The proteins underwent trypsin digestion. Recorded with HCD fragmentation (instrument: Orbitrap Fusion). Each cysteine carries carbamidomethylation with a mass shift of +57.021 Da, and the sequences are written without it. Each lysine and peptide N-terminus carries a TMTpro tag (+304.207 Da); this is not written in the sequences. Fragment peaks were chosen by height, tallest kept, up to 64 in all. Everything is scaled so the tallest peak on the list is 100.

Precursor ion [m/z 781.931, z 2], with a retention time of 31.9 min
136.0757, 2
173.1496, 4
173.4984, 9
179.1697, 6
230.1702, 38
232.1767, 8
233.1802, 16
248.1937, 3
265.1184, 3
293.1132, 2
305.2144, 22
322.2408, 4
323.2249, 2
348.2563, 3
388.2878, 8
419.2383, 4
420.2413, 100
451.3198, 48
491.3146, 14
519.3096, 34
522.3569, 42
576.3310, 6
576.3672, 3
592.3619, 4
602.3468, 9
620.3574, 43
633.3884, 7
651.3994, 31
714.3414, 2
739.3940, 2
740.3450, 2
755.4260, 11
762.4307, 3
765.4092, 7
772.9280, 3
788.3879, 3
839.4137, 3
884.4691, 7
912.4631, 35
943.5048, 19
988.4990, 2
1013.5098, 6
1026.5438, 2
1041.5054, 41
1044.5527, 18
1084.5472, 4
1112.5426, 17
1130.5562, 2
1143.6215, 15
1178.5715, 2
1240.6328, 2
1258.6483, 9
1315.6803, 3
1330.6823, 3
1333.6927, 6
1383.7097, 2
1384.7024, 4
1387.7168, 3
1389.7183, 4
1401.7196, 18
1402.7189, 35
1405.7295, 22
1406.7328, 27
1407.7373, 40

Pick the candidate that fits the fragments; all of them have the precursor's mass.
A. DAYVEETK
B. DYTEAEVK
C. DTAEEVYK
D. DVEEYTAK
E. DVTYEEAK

E (DVTYEEAK).

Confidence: very high
Peak identities:
  136.0757 immonium Y
  265.1184 TY internal
  293.1132 YE internal
  305.2144 cleaved tag
  420.2413 b1
  451.3198 y1
  491.3146 a2
  519.3096 b2
  522.3569 y2
  592.3619 a3
  602.3468 b3-H2O
  620.3574 b3
  633.3884 y3-H2O
  651.3994 y3
  762.4307 y4-H2O
  765.4092 b4-H2O
  772.9280 p-H2O++
  884.4691 a5
  912.4631 b5
  943.5048 y5
  1013.5098 a6
  1026.5438 y6-H2O
  1041.5054 b6
  1044.5527 y6
  1084.5472 a7
  1112.5426 b7
  1143.6215 y7